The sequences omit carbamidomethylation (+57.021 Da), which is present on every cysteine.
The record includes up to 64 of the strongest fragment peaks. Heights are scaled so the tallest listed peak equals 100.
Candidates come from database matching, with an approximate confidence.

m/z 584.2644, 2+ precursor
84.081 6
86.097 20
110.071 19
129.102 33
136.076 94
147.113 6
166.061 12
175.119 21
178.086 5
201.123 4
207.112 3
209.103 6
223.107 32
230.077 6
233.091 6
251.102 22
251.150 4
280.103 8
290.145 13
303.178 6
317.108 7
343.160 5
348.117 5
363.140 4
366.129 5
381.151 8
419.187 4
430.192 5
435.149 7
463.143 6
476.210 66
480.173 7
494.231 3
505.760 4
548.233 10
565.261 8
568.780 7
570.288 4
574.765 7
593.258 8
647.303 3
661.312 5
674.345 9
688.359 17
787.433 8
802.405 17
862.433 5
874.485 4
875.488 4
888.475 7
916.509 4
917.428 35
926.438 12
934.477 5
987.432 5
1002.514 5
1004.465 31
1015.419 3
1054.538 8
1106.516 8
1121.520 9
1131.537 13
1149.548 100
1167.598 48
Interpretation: YSDNLVGEDR (99%)
Mods: none | Molecular formula: C48H74N14O20 | Calculated monoisotopic mass: 1166.5204 Da | Error: -5.2 ppm | Bonds covered: 9 of 9 | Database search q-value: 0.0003 | Stretches of unproven order: none
Assigned peaks:
86.097 → imm(L/I)
136.076 → imm(Y)
175.119 → y1+
223.107 → a2+
230.077 → int(DN)
233.091 → b2-H2O+
251.102 → b2+
290.145 → y2+
317.108 → int(SDN)
343.160 → int(DNL)
348.117 → b3-H2O+
366.129 → b3+
419.187 → y3+
430.192 → int(SDNL)
463.143 → b4-NH3+
476.210 → y4+
480.173 → b4+
565.261 → a5+
593.258 → b5+
688.359 → y6+
802.405 → y7+
917.428 → y8+
987.432 → y9-NH3+
1004.465 → y9+

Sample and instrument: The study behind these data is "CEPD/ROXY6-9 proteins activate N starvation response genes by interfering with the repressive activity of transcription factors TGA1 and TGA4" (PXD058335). Sample origin: Arabidopsis thaliana. The sample: strain: Col-0; material: root; treatment: biotin 150 µM, 1 h; extract: streptavidin pull-down of biotinylated proteins. The peptides result from digestion with trypsin. The instrument used was Q Exactive HF. These are deconvoluted peaks, so an ion of higher charge, the precursor included, can appear at its 1+ m/z.